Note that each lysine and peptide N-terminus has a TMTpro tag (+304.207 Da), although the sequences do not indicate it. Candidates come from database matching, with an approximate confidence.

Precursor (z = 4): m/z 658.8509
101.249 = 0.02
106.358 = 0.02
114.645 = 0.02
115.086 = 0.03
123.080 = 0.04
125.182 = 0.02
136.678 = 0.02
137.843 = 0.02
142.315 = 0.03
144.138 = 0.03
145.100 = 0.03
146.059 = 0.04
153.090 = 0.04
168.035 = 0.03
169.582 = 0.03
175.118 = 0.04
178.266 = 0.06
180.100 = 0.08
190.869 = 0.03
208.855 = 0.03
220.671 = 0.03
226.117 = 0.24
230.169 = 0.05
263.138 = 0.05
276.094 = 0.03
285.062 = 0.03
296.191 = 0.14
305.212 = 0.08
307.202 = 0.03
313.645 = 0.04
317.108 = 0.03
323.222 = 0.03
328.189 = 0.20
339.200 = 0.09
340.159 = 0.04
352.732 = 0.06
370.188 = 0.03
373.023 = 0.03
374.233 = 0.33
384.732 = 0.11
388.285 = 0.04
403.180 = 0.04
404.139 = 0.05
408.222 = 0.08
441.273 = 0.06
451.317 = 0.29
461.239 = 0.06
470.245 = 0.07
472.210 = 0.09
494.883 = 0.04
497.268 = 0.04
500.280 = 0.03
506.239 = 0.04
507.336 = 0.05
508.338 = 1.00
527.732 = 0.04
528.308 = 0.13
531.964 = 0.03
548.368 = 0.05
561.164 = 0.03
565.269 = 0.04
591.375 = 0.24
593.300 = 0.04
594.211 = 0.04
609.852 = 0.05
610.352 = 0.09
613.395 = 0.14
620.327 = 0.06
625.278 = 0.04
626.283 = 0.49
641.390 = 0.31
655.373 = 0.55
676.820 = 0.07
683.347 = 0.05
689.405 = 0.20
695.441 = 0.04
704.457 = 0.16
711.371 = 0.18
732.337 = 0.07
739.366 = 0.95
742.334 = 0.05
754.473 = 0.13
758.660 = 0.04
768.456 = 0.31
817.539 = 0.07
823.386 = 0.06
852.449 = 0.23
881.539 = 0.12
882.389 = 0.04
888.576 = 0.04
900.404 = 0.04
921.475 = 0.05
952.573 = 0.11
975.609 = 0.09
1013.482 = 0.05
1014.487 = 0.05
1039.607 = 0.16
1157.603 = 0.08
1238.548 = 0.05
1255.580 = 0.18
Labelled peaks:
ion	m/z
internal-PQ	226.117
y3-CH4SO++	296.191
tag ion	305.212
internal-SDN	317.108
y3++	328.189
internal-PQL	339.200
internal-NPQ	340.159
y4-CH4SO++	352.732
y4++	384.732
internal-LSSD	403.180
internal-SSDN	404.139
y5++	441.273
y1+	451.317
b1+	472.210
internal-PQLSA	497.268
y2+	508.338
b3-H3PO4+	528.308
y3-CH4SO+	591.375
internal-PQLSAL	610.352
b3+	626.283
b4-H3PO4+	641.390
y3+	655.373
y10++	689.405
y4-CH4SO+	704.457
a4+	711.371
b4+	739.366
b5-H3PO4+	754.473
y4+	768.456
y5-CH4SO+	817.539
b5+	852.449
y5+	881.539
y6-CH4SO+	888.576
b6-H2O+	921.475
y6+	952.573
y7-CH4SO+	975.609
y7+	1039.607
b9-H3PO4+	1157.603
b9-NH3+	1238.548
b9+	1255.580
Putative IDs:
1. S(+79.97)PGLLSSDNPQLSALLM(+15.99)GK: 0.99
Modifications: phosphorylation on S1 and oxidation on M17; Calculated monoisotopic mass: 2631.3840 Da; Mass error: -3.6 ppm; Bonds covered: 12 of 18; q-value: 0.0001; Precursor neutral mass: 2631.374 Da

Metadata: Recorded for this sample: fraction: 7. The digestion used trypsin. MS/MS fragmentation: HCD.